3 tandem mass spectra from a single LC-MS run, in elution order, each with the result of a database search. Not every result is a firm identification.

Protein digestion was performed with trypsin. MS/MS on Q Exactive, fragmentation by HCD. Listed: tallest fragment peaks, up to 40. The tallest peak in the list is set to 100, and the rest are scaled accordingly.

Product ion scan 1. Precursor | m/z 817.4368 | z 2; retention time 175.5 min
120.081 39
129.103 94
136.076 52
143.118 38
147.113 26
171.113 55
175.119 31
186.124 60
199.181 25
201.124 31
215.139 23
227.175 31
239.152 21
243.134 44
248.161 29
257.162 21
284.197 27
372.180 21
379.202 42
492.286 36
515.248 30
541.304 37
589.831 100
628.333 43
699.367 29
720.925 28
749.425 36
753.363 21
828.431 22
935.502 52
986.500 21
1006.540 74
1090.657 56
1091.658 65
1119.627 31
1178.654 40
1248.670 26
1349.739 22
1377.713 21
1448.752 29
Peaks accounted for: 147.113 -> y1; 248.161 -> y2; 379.202 -> y3; 492.286 -> y4; 749.425 -> y7; 935.502 -> y8; 1006.540 -> y9; 1119.627 -> y10; 1248.670 -> y11; 1377.713 -> y12; 1448.752 -> y13; 186.124 -> b2; 257.162 -> b3; 515.248 -> b5; 628.333 -> b6; 699.367 -> b7; 129.103 -> y1-H2O; 239.152 -> b3-H2O; 284.197 -> int. AVI; 372.180 -> int. EEI
Best match: GKAEEIAWSAVIMTK
Estimated confidence: 0.99
Theoretical neutral mass: 1632.8545 Da
Mass error: +2.8 ppm
Neutral mass: 1632.859 Da
Specificity: one end was not made by the enzyme
Order not fixed by the main ion series: G1-K2, S9-V11

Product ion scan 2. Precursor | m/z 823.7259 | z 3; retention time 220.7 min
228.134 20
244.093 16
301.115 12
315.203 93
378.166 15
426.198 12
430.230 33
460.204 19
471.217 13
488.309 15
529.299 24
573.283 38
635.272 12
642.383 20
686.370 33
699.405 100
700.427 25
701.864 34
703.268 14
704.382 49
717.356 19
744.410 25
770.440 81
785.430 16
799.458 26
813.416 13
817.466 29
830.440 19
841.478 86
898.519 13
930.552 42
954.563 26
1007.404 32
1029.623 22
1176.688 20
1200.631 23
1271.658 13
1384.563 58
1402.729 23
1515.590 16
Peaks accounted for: 315.203 -> y3; 430.230 -> y4; 529.299 -> y5; 642.383 -> y6; 699.405 -> y7; 770.440 -> y8; 841.478 -> y9; 954.563 -> y10; 1200.631 -> y12; 244.093 -> b2; 301.115 -> b3; 1007.404 -> b10; 1384.563 -> b13; 703.268 -> b7-NH3; 378.166 -> int. YVD
Best match: NEGYNAATGEYVDMLAAGIVDPAK
Estimated confidence: 0.99
Theoretical neutral mass: 2468.1530 Da
Mass error: +1.2 ppm
Neutral mass: 2468.156 Da
Specificity: one end was not made by the enzyme
Order not fixed by the main ion series: N1-E2, Y4-E10, Y11-V12, P22-K24

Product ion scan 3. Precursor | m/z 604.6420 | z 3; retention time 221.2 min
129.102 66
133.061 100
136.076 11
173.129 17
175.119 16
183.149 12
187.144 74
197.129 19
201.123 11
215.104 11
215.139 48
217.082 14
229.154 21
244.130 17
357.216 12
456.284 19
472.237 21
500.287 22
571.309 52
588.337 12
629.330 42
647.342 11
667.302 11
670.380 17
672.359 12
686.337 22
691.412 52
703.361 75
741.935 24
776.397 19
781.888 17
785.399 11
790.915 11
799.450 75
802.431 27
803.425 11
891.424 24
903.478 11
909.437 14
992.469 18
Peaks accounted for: 588.337 -> y5; 703.361 -> y6; 802.431 -> y7; 903.478 -> y8; 785.399 -> y13^2; 647.342 -> b5; 909.437 -> b7; 571.309 -> y5-NH3; 686.337 -> y6-NH3; 500.287 -> b4-H2O; 629.330 -> b5-H2O; 776.397 -> b6-H2O; 891.424 -> b7-H2O; 992.469 -> b8-H2O; 215.139 -> a2
Best match: EIKFEFDTVDK[+57.0215]LDVG
Estimated confidence: 0.25
Lower-ranked matches: EIKFEFDTVDKLD[+57.0215]VG (prob. 0.10)
Neutral mass: 1810.904 Da